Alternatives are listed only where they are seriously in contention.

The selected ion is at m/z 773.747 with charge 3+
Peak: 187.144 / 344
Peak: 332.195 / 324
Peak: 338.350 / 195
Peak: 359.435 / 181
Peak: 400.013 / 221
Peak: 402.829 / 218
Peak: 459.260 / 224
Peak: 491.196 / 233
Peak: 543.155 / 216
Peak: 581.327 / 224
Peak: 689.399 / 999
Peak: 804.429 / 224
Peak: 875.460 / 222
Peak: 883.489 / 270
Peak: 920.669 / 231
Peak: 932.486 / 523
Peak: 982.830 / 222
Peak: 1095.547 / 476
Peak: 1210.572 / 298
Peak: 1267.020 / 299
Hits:
1. LGNISIVDALLDYGADPFIANK (probable)
Mods: none
Formula: C106H167N25O33
Monoisotopic mass: 2318.2158 Da
Intensity explained: 58%
Cleavages seen: 8 of 21
Precursor neutral mass: 2318.219 Da
Fragment ions:
Peak: 187.144 / 344 none
Peak: 332.195 / 324 y(3)
Peak: 338.350 / 195 none
Peak: 359.435 / 181 none
Peak: 400.013 / 221 none
Peak: 402.829 / 218 none
Peak: 459.260 / 224 none
Peak: 491.196 / 233 none
Peak: 543.155 / 216 none
Peak: 581.327 / 224 b(6)-NH3
Peak: 689.399 / 999 y(6)
Peak: 804.429 / 224 y(7)
Peak: 875.460 / 222 y(8)
Peak: 883.489 / 270 b(9)
Peak: 920.669 / 231 none
Peak: 932.486 / 523 y(9)
Peak: 982.830 / 222 none
Peak: 1095.547 / 476 y(10)
Peak: 1210.572 / 298 y(11)
Peak: 1267.020 / 299 none

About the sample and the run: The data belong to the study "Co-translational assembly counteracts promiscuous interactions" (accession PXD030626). The specimen is from Saccharomyces cerevisiae. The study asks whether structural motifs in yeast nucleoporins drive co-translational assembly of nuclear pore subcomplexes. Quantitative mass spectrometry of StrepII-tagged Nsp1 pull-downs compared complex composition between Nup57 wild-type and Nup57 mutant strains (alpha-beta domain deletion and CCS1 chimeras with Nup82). The sample: material: affinity pull-down eluate. enzyme=trypsin. The data come from Orbitrap Fusion Lumos. Note that fragments of known charge are reported as if singly charged.